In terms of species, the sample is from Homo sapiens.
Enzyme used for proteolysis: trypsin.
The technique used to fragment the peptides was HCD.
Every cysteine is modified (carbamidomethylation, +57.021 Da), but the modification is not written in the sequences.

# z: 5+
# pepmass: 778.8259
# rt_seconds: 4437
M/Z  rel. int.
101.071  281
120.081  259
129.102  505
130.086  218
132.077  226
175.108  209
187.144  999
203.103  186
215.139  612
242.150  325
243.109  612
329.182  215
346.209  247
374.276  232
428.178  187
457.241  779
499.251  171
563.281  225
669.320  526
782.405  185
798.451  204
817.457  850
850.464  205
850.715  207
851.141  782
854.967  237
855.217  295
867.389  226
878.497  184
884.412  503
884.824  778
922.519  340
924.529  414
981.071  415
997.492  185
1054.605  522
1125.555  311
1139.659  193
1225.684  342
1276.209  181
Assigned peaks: 374.276 -> y3 | 878.497 -> y7 | 924.529 -> y16^2 | 981.071 -> y17^2 | 1054.605 -> y18^2 | 1139.659 -> y20^2 | 798.451 -> y21^3 | 1225.684 -> y22^2 | 817.457 -> y22^3 | 1276.209 -> y23^2 | 851.141 -> y23^3 | 884.824 -> y24^3 | 922.519 -> y25^3 | 215.139 -> b2 | 329.182 -> b3 | 457.241 -> b4 | 669.320 -> b6 | 884.412 -> b8 | 997.492 -> b9 | 1125.555 -> b10 | 129.102 -> y1-H2O | 130.086 -> y1-NH3 | 867.389 -> b8-NH3 | 187.144 -> a2 | 175.108 -> TT-CO internal | 203.103 -> TT internal | 242.150 -> QL internal | 243.109 -> NQ internal | 428.178 -> QPDS internal | 101.071 -> imm Q | 120.081 -> imm F
Proposed sequence: TLNQPDSQLQLTTGN[Deamidated]GLFLSEGLKLVDKFLEDVKK, probability 98%
PTMs: deamidation on N15
Monoisotopic mass: 3889.0725 Da
Error: +5.3 ppm
Share of listed intensity explained: 86%
Bonds covered: 17 of 34
Species: Homo sapiens
Observed mass: 3889.093 Da
Order taken from the database: T1-L2, P5-D6, S7-Q8, G16-L17, S20-K28, F29-D32, V33-K35